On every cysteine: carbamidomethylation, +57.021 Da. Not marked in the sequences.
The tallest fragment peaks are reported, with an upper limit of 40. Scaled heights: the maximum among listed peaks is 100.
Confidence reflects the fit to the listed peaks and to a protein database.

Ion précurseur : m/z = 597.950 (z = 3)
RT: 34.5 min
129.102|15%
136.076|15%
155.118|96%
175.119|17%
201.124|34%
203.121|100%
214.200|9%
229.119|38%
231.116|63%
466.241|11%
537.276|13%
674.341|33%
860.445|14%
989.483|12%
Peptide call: VMVEASDAESVHAYAGR (90%)
Modified residues: none
Theoretical neutral mass: 1790.8257 Da
Intensity explained: 74%
Backbone bonds with an ion: 7 of 16
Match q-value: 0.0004
Neutral mass: 1790.828 Da
Residues whose order the peaks leave open: V1-M2, V3-A8, S10-V11, Y14-G16
Labelled peaks:
136.076 Y immonium
175.119 y1
201.124 int. VE-CO
203.121 a2
229.119 int. VE
231.116 b2
466.241 y4
537.276 y5
674.341 y6
860.445 y8
989.483 y9

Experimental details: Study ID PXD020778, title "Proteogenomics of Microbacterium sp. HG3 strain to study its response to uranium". The biological source of the sample is Microbacterium sp. Experimental condition: strain: HG3. Proteolytic enzyme: trypsin. Instrument = Q Exactive HF.